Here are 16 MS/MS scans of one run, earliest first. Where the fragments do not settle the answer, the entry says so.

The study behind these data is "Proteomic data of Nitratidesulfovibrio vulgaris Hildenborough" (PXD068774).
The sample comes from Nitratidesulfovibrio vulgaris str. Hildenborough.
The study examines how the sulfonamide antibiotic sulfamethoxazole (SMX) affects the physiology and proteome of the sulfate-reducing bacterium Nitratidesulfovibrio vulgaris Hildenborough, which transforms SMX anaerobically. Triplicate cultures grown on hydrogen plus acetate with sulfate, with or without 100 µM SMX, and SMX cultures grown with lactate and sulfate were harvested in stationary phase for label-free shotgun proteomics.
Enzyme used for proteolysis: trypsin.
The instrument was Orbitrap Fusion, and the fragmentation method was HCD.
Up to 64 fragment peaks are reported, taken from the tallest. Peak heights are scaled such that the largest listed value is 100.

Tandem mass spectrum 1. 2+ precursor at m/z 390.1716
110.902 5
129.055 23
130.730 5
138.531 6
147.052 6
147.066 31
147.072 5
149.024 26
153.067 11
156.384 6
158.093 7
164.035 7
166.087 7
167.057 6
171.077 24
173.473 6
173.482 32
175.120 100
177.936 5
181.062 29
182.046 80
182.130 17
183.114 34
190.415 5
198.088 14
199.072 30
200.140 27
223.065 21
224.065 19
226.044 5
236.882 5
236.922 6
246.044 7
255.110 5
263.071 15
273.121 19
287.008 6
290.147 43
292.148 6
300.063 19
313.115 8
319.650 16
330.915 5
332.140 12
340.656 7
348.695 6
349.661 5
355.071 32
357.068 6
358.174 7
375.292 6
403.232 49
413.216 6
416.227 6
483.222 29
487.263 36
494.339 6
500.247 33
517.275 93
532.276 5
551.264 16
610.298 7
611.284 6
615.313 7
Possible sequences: no peptide assigned

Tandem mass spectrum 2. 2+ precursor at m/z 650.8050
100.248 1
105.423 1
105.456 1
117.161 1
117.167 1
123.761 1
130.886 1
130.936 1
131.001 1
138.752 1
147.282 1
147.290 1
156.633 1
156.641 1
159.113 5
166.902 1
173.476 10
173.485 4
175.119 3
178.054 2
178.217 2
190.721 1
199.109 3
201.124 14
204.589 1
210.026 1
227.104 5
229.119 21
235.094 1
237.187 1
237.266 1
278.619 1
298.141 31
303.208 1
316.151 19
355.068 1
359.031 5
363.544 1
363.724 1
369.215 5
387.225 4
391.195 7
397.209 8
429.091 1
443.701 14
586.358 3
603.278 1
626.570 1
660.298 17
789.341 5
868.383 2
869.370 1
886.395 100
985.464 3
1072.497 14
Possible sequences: not identified

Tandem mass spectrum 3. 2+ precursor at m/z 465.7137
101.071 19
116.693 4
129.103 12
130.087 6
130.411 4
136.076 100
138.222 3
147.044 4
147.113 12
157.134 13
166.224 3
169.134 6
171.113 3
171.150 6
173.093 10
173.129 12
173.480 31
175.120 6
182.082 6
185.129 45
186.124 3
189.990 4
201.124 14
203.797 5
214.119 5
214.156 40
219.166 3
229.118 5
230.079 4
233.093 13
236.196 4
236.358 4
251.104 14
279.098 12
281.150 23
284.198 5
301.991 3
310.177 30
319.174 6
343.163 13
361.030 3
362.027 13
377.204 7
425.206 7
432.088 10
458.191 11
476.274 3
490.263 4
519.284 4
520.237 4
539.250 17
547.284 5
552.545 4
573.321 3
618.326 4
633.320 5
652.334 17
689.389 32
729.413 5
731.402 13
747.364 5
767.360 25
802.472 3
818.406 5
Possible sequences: {"YDINDYK": 0.95}
Labelled peaks: 129.103 = y1-H2O, 130.087 = y1-NH3, 136.076 = imm Y, 147.113 = y1, 251.104 = a2, 279.098 = b2, 310.177 = y2, 343.163 = int. DIN, 425.206 = y3, 458.191 = int. DIND, 539.250 = y4, 652.334 = y5, 767.360 = y6
Probably mixed in: IANLESER [z=2] - 175.120 = y1, 185.129 = b2, 520.237 = y4, 633.320 = y5, 747.364 = y6, 818.406 = y7

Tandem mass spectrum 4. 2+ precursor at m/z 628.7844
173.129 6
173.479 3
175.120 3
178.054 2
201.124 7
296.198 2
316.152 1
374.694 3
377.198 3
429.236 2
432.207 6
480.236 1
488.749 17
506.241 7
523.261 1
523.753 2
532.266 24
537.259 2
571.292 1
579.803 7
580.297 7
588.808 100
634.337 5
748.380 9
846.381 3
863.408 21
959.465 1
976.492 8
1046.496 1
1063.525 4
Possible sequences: unidentified

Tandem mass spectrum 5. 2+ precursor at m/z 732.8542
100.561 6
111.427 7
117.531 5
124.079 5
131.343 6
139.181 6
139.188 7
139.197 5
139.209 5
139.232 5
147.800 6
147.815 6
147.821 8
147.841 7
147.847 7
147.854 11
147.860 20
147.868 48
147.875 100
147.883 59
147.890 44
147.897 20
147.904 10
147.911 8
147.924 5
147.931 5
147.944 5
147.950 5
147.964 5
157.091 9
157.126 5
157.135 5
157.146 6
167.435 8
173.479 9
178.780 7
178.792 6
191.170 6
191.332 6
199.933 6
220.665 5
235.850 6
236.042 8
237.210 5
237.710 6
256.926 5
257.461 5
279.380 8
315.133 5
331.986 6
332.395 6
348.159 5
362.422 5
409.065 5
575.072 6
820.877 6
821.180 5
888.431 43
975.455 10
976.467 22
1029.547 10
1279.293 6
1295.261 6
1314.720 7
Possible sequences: {"STSTLSPGEIDAMR": 0.55}
Labelled peaks: 888.431 = y8, 975.455 = y9

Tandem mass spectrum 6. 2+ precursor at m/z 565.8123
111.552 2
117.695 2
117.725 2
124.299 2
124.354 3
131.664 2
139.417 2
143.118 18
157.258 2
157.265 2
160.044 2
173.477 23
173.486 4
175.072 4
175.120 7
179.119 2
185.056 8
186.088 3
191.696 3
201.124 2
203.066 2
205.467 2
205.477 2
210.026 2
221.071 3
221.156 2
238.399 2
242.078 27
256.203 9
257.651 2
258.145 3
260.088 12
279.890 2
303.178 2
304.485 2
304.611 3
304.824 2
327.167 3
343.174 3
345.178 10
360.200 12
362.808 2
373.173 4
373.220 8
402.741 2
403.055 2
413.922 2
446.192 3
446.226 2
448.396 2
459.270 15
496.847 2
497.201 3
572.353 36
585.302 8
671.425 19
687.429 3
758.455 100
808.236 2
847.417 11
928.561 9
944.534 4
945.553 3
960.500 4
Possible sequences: no peptide assigned

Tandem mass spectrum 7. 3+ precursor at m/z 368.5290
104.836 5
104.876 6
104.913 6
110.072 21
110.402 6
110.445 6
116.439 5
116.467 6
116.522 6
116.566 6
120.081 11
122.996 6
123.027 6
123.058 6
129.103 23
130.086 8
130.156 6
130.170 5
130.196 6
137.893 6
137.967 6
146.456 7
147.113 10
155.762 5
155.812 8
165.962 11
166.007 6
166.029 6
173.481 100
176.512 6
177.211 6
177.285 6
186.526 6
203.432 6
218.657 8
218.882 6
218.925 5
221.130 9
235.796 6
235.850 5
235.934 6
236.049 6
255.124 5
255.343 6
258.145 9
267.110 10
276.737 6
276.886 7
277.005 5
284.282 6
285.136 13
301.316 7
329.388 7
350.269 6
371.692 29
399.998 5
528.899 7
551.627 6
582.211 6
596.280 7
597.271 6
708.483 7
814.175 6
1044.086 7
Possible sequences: none found

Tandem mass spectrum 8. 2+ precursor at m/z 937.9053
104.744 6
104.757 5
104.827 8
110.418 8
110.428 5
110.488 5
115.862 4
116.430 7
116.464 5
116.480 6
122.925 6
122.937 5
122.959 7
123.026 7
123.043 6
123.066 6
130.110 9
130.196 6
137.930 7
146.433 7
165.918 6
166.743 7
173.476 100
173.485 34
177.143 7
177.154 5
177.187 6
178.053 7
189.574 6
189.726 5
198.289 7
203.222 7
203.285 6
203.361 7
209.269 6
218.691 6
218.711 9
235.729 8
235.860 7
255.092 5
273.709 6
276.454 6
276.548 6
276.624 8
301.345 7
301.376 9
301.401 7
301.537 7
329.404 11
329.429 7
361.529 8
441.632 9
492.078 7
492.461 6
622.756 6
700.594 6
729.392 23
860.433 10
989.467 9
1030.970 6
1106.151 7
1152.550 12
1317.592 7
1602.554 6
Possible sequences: no reliable match

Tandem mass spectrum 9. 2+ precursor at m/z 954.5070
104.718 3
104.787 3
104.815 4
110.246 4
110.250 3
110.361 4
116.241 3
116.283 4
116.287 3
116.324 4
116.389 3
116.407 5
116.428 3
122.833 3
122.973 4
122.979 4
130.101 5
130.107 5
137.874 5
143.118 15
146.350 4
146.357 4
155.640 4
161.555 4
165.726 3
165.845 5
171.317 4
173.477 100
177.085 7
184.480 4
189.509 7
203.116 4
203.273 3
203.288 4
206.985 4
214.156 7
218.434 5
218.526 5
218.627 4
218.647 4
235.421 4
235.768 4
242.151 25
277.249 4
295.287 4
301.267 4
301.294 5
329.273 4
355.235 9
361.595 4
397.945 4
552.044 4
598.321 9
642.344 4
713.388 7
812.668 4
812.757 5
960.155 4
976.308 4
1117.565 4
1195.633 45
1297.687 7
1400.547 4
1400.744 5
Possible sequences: no reliable match

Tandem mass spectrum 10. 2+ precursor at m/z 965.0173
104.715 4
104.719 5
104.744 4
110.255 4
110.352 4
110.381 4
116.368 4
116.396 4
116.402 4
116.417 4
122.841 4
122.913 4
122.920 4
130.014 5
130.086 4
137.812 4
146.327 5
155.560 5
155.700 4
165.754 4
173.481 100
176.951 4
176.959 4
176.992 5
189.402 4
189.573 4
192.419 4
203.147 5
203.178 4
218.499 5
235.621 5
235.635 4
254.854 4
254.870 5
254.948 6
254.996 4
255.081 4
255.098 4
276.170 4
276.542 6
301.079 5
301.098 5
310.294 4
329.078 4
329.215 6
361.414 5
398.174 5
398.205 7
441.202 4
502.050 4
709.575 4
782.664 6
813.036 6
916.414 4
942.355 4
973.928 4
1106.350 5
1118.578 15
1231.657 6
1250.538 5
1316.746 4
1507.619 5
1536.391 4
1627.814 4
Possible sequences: {"INTNAALLTEETGEALIR": 0.60}
Labelled peaks: 1118.578 = y10, 1231.657 = y11

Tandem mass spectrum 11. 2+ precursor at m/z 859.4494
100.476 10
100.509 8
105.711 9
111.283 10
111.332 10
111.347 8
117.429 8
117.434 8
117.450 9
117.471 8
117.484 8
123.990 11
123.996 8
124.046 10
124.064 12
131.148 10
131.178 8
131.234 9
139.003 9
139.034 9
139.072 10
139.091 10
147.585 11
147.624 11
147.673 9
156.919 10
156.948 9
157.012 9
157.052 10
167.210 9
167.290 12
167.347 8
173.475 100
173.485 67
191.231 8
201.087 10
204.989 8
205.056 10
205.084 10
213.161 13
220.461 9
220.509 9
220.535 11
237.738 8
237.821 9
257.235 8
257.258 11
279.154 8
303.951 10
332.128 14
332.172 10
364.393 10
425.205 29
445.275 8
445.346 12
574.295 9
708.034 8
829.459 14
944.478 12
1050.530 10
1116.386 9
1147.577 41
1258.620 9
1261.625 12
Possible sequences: {"VLMINPPASLFDSASR": 0.80}
Labelled peaks: 213.161 = b2, 574.295 = y11^2, 1050.530 = y10, 1147.577 = y11, 1261.625 = y12

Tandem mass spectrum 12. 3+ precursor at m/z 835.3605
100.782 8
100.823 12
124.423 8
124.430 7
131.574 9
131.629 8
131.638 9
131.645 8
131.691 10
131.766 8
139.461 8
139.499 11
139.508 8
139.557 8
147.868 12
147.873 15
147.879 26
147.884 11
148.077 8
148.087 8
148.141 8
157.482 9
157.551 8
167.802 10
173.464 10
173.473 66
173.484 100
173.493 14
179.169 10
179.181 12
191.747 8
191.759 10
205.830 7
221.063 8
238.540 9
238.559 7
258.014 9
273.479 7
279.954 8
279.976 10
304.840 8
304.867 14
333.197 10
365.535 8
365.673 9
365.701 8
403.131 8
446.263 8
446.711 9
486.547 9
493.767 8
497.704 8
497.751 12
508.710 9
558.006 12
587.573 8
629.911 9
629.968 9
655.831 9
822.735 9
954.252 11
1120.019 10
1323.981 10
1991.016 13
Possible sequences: no confident match

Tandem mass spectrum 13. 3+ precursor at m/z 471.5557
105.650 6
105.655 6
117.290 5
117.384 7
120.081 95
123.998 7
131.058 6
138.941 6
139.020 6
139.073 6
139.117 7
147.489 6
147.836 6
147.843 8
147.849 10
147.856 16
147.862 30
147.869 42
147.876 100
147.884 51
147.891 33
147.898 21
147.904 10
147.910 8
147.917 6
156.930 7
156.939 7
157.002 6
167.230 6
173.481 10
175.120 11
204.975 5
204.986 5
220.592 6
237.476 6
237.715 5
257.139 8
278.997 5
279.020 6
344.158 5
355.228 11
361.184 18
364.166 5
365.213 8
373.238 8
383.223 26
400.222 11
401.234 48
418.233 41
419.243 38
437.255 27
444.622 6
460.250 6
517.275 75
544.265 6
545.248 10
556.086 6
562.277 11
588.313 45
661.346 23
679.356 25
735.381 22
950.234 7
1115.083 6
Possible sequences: unassigned

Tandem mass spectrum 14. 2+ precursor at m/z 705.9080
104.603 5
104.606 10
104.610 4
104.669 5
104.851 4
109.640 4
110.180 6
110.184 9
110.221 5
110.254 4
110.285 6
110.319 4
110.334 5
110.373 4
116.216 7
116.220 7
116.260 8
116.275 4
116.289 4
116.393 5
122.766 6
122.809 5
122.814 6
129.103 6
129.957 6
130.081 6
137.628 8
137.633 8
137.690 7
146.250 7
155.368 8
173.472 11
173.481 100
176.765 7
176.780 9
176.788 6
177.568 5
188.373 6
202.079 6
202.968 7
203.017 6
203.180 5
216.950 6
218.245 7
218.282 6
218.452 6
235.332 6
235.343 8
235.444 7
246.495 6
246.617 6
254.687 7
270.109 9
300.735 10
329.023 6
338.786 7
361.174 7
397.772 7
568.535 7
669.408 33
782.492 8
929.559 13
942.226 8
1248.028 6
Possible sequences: {"LPGDVFIPVNALR": 0.80}
Labelled peaks: 669.408 = y6, 782.492 = y7, 929.559 = y8

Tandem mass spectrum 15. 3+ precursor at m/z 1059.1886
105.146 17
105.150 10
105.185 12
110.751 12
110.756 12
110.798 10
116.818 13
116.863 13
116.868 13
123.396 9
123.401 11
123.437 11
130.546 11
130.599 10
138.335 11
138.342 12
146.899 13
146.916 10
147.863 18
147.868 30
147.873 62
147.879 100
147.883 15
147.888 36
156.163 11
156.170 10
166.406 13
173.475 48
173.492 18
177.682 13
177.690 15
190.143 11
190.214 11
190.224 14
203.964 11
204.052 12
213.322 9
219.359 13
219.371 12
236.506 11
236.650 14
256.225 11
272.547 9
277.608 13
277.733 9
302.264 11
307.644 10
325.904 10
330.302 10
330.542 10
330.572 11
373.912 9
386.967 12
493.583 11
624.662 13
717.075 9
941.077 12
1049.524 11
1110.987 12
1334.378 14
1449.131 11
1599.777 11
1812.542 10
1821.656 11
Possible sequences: no peptide assigned

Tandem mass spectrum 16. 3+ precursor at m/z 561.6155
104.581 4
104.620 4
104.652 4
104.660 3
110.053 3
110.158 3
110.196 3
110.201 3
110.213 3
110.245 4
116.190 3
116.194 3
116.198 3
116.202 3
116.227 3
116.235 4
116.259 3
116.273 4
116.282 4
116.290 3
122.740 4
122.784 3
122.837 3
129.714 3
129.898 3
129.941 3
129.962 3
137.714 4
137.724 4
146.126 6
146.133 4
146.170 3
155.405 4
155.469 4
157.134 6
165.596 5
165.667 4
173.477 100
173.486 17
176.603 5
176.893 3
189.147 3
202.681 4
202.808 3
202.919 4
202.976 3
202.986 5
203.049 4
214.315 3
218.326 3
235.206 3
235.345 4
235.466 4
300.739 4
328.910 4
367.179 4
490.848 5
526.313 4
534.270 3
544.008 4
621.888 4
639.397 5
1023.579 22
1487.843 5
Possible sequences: {"IAGEEC(cam)PWTLHTLR": 0.60}
Labelled peaks: 157.134 = a2, 526.313 = y4, 639.397 = y5, 1023.579 = y8